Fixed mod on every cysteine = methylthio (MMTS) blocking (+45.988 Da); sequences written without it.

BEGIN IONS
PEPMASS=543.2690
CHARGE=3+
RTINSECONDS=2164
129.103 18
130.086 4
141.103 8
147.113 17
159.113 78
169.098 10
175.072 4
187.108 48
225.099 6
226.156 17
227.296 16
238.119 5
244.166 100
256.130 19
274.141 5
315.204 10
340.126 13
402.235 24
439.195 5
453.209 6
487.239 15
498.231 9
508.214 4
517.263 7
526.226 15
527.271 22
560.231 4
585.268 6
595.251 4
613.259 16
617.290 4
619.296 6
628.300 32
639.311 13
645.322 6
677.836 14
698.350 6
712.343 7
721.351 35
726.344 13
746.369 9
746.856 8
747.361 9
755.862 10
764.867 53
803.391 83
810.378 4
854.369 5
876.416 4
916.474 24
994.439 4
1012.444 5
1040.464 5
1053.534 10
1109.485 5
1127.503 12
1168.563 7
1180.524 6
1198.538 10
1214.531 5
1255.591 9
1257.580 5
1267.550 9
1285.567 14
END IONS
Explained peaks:
147.113,y1
244.166,y2
315.204,y3
402.235,y4
517.263,y5
645.322,y6
746.369,y7
803.391,y8
916.474,y9
1053.534,y10
527.271,y10 2+
1168.563,y11
1255.591,y12
628.300,y12 2+
677.836,y13 2+
721.351,y14 2+
764.867,y15 2+
187.108,b2
274.141,b3
129.103,y1-H2O
130.086,y1-NH3
226.156,y2-H2O
619.296,y12-H2O 2+
712.343,y14-H2O 2+
755.862,y15-H2O 2+
169.098,b2-H2O
256.130,b3-H2O
159.113,a2
175.072,SS internal
340.126,SDH internal
439.195,VSDH internal
453.209,SDHI internal
Assignment: VSSVSDHIGTQDSAPK (99%)
PTMs: none; Calculated mass: 1626.7849 Da; Explained intensity: 74%; Backbone bonds with an ion: 15 of 15; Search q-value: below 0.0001; Neutral mass: 1626.785 Da; Residues the ladder does not order: none

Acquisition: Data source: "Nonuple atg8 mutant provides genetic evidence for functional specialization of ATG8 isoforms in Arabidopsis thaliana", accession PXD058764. The analysed material came from Arabidopsis thaliana. Sample conditions: strain: Col-0; material: seedlings, 7-day-old; extract: streptavidin pull-down of biotinylated proteins, on-bead trypsin digest. Proteins were digested with trypsin. Fragmentation: HCD; instrument: Orbitrap Exploris 480.